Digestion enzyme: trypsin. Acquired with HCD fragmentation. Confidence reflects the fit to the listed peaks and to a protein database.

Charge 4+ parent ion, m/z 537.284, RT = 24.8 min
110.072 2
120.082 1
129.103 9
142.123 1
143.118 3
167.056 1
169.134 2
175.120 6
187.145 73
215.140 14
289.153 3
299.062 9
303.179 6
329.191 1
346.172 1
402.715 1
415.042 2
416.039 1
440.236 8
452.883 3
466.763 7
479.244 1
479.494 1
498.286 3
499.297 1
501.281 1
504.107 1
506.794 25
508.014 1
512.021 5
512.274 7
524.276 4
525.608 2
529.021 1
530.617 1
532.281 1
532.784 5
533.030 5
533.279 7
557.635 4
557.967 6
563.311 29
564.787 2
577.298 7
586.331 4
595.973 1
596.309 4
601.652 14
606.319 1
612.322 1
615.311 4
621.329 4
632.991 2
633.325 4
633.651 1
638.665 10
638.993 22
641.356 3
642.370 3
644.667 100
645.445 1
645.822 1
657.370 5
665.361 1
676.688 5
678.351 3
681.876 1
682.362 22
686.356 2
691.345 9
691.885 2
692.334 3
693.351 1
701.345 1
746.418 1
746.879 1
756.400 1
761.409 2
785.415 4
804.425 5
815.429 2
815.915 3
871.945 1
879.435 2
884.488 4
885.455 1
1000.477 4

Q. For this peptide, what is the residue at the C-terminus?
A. It is arginine (R).

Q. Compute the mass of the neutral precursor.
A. 2145.107 Da, i.e. (m/z − 1.00728) × 4.

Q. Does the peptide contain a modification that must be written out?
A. No reportable modification.

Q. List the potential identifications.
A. TLEDLRKNEDKLNHHQR [99%]

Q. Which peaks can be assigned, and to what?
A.
H immonium	110.072
y1	175.120
a2	187.145
b2	215.140
y4²⁺	289.153
y2	303.179
y5²⁺	346.172
y6²⁺	402.715
y3	440.236
y7²⁺	466.763
y16⁴⁺	512.021
y16⁴⁺ M+1	512.274
y8²⁺	524.276
y12³⁺	525.608
precursor-H2O⁴⁺	532.784
precursor-NH3⁴⁺	533.030
precursor-NH3⁴⁺ M+1	533.279
y13³⁺	563.311
y4	577.298
y14³⁺	601.652
y15³⁺	644.667
y10²⁺	645.822
y16³⁺	682.362
y5	691.345
b13²⁺	785.415
y6	804.425